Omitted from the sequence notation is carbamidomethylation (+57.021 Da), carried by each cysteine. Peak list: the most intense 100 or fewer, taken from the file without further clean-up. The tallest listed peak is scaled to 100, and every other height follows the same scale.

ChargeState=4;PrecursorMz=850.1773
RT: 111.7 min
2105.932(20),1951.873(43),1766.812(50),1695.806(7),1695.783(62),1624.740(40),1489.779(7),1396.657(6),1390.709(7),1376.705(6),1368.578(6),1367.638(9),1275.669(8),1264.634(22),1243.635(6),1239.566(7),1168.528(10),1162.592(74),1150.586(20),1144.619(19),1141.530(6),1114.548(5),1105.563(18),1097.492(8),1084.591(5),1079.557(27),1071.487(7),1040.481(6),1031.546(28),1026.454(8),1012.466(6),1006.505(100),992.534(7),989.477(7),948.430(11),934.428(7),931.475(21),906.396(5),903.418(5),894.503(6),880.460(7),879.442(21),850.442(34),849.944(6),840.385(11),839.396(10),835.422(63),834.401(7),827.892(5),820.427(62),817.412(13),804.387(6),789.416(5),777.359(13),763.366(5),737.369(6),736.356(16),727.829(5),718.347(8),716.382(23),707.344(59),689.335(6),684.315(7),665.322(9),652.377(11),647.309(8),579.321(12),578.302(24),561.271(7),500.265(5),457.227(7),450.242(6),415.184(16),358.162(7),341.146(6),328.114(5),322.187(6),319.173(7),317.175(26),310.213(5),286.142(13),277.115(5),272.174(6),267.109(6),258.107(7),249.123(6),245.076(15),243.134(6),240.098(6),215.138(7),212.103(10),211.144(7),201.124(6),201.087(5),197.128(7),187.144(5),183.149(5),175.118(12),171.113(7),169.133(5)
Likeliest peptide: EIGVHEAVPVLLGDIDSSGNMNASIYHLFGSR
Confidence: fairly high, 90%
Also possible: none in contention
PTMs: none | Chemical formula: C149H233N41O48S | Error: +0.8 ppm | Neutral mass: 3396.680 Da | Stretches of unproven order: E1-I2, G3-E6, P9-V10, L12-M21, L28-F29, G30-S31
Fragment ions: 835.422 b8; 820.427 b16-H2O++; 1951.873 y18-NH3; 1031.546 b10; 1079.557 y9; 716.382 y6; 1264.634 y11; 879.442 y7; 1150.586 y10; 1144.619 b11; 736.356 b7; 817.412 b8-H2O; 579.321 y5; 175.118 y1; 665.322 b6; 647.309 b6-H2O; 718.347 b7-H2O; 319.173 y3; 992.534 y8; 215.138 a2; 689.335 y12-H2O++; 243.134 b2; 310.213 PVL internal

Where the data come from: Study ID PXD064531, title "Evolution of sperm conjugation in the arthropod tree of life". The sample: organism: Cuerna striata; material: spermatostyles (pooled from several males); extract: SDS-PAGE gel slice, in-gel tryptic digest; fraction: gel slice 3. For digestion, trypsin was used. The instrument was Orbitrap Fusion Lumos.